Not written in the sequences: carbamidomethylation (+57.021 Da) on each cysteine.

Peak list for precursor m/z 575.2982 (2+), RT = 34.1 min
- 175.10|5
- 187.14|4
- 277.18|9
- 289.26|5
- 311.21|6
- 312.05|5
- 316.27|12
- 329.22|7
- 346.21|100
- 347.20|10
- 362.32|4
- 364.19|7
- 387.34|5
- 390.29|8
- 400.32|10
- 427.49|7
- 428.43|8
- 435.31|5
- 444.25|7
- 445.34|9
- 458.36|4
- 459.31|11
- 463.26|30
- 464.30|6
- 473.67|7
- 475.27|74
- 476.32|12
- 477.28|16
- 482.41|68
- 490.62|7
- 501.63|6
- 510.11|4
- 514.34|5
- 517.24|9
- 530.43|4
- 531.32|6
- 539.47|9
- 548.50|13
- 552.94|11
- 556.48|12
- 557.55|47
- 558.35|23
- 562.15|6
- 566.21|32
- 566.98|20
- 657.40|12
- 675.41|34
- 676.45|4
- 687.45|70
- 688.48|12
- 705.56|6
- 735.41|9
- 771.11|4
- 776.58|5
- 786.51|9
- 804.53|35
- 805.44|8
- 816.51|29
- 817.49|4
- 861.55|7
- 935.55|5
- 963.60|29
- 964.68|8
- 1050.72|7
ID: VSFEIVEGNR
Match confidence: near certain, 99%
Chemical formula: C50H80N14O17
Precursor error: -0.6 ppm
Intensity explained: 66%
Bonds covered: 8 of 9
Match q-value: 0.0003
Measured neutral mass: 1148.582 Da
Peptide ends: one end was not made by the enzyme
Stretches of unproven order: I5-V6
Fragment assignments:
| m/z | ion |
|---|---|
| 175.10 | y1 |
| 289.26 | y2 |
| 346.21 | y3 |
| 475.27 | y4 |
| 687.45 | y6 |
| 816.51 | y7 |
| 963.60 | y8 |
| 482.41 | y8(2+) |
| 1050.72 | y9 |
| 187.14 | b2 |
| 463.26 | b4 |
| 675.41 | b6 |
| 804.53 | b7 |
| 861.55 | b8 |
| 329.22 | y3-NH3 |
| 316.27 | b3-H2O |
| 445.34 | b4-H2O |
| 657.40 | b6-H2O |
| 786.51 | b7-H2O |
| 435.31 | a4 |
| 566.21 | precursor-H2O(2+) |
| 464.30 | b4 isotope |
| 476.32 | y4 isotope |
| 676.45 | b6 isotope |
| 688.48 | y6 isotope |
| 805.44 | b7 isotope |
| 817.49 | y7 isotope |
| 964.68 | y8 isotope |

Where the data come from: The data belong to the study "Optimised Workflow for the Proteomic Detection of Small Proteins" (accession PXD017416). The sample was taken from Bacillus subtilis subsp. subtilis str. 168. Recorded for this sample: strain: 168 trp+; material: cells (intracellular proteins); extract: Arg-C digest; method: LTQ Orbitrap Elite, CID. MS/MS fragmentation: CID. Expect fragment mass errors of up to 0.5 m/z.